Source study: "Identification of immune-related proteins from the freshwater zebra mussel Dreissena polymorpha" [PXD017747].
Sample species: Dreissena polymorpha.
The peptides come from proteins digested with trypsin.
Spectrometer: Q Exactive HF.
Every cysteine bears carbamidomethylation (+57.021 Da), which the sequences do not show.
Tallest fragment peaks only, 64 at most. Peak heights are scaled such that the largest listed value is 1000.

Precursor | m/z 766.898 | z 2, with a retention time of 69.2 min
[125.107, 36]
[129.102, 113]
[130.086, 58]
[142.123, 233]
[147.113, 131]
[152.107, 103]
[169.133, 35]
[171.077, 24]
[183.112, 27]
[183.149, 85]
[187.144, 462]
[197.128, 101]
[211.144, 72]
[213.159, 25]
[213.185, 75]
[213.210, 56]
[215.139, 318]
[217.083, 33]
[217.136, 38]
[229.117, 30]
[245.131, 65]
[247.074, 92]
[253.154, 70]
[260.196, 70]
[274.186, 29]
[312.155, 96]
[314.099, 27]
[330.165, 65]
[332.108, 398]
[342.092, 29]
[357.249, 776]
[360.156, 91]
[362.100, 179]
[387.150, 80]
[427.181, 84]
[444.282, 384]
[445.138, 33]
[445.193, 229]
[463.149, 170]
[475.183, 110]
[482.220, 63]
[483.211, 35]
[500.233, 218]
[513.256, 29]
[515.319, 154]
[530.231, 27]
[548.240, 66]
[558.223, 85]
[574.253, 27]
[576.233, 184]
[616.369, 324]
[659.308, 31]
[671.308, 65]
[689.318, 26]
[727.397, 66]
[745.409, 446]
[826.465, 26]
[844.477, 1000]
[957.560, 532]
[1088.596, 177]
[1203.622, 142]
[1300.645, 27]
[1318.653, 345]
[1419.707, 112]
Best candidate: LTDDMIVETASPLK (99%)
Mods: none; Chemical formula: C66H113N15O24S; Monoisotopic mass: 1531.7804 Da; Matched intensity: 87%; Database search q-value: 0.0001; Residues whose order the peaks leave open: none
Peak assignments: 129.102 = y1-H2O; 130.086 = y1-NH3; 147.113 = y1; 183.149 = internal-PL-CO; 187.144 = a2; 197.128 = b2-H2O; 211.144 = internal-PL; 213.159 = internal-IV; 215.139 = b2; 217.083 = internal-TD; 217.136 = internal-MI-CO; 229.117 = internal-VE; 245.131 = internal-MI; 247.074 = internal-DM; 260.196 = y2; 312.155 = b3-H2O; 314.099 = internal-TDD-H2O; 330.165 = b3; 332.108 = internal-TDD; 357.249 = y3; 360.156 = internal-DMI; 362.100 = internal-DDM; 427.181 = b4-H2O; 444.282 = y4; 445.193 = b4; 463.149 = internal-TDDM; 475.183 = internal-DDMI; 515.319 = y5; 548.240 = a5; 558.223 = b5-H2O; 576.233 = b5; 616.369 = y6; 671.308 = b6-H2O; 689.318 = b6; 727.397 = y7-H2O; 745.409 = y7; 826.465 = y8-H2O; 844.477 = y8; 957.560 = y9; 1088.596 = y10; 1203.622 = y11; 1300.645 = y12-H2O; 1318.653 = y12; 1419.707 = y13